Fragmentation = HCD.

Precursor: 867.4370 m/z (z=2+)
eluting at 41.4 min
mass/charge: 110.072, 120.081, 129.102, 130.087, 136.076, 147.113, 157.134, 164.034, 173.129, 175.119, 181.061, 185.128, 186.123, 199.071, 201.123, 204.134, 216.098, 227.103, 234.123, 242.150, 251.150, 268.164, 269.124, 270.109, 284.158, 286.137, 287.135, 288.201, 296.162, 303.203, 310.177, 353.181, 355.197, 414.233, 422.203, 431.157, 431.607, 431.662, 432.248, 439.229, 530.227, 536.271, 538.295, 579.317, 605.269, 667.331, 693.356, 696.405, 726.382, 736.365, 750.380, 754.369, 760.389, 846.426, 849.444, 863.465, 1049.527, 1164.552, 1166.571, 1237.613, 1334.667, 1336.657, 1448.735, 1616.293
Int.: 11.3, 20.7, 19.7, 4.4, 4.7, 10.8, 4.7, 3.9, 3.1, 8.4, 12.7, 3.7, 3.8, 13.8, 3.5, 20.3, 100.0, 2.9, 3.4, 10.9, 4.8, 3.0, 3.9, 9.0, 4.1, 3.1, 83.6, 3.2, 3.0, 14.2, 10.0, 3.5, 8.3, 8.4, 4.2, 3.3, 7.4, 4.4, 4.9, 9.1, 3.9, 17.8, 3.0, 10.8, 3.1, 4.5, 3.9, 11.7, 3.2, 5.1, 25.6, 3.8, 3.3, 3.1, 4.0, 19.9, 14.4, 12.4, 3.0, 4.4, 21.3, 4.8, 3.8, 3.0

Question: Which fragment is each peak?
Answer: {"y1 +K": 147.113, "y2 +G": 204.134, "y3 +V": 303.203, "y4 +E": 432.248, "y5 +F": 579.317, "y6 +N": 693.356, "y7 +G": 750.380, "y8 +I": 863.465, "y10 +GE": 1049.527, "y11 +D": 1164.552, "y13 +GL": 1334.667, "b2 +SQ": 216.098, "b3 +A": 287.135, "y1-H2O": 129.102, "y1-NH3": 130.087, "y2-H2O": 186.123, "y4-H2O": 414.233, "b2-NH3": 199.071, "b3-H2O": 269.124, "b3-NH3": 270.109, "b5-H2O": 439.229, "internal AL-CO": 157.134, "internal AL": 185.128, "internal ALG": 242.150, "Imm-F": 120.081}

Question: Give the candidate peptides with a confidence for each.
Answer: SQALGLDGEIGNFEVGK 99%

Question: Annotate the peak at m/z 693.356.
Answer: m/z 693.356 is y6: the last 6 residues (NFEVGK), charge 1+.

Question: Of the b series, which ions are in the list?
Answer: b2 and b3.

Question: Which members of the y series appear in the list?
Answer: y1, y2, y3, y4, y5, y6, y7, y8, y10, y11 and y13.

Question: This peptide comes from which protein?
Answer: Guanine deaminase (GDA, Q9Y2T3), residues 377 to 393.